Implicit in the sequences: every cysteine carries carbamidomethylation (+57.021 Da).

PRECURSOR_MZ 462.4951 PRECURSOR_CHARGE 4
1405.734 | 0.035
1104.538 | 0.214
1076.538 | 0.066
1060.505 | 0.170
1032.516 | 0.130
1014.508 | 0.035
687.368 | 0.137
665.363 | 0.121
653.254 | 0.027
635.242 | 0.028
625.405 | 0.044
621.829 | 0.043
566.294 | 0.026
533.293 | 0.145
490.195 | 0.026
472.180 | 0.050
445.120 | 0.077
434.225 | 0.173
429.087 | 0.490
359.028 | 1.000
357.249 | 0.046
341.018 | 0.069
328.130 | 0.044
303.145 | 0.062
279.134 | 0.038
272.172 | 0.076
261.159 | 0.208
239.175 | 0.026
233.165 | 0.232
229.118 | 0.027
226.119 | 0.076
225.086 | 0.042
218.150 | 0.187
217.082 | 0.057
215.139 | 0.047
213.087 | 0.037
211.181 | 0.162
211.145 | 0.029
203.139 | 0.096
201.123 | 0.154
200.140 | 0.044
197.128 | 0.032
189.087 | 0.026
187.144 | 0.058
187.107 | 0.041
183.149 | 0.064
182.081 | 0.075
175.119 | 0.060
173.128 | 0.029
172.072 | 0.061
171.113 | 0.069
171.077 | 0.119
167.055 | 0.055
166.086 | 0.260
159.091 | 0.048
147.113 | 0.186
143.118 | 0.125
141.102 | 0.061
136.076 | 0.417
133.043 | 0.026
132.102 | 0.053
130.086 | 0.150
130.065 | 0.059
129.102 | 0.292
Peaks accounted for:
y1: 147.113
y2: 218.150
y4: 434.225
y5: 533.293
b10: 1104.538
y1-18: 129.102
y1-17: 130.086
y2-18: 200.140
y2-17: 201.123
a2: 171.113
a10: 1076.538
Suggested sequence: TPDKLQQAALPIVSEAK, carrying a calcium ion in place of two protons (+37.947 Da) at an undetermined site - 0.40; else something unlisted - 0.60

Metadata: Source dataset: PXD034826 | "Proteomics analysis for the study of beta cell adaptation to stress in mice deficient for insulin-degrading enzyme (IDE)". Organism(s): Mus musculus. Sample details: strain: NOD; material: pancreatic islets. The peptides come from proteins digested with trypsin. The instrument used was timsTOF. Fragment m/z values are singly charged equivalents where a charge could be assigned, and as recorded otherwise.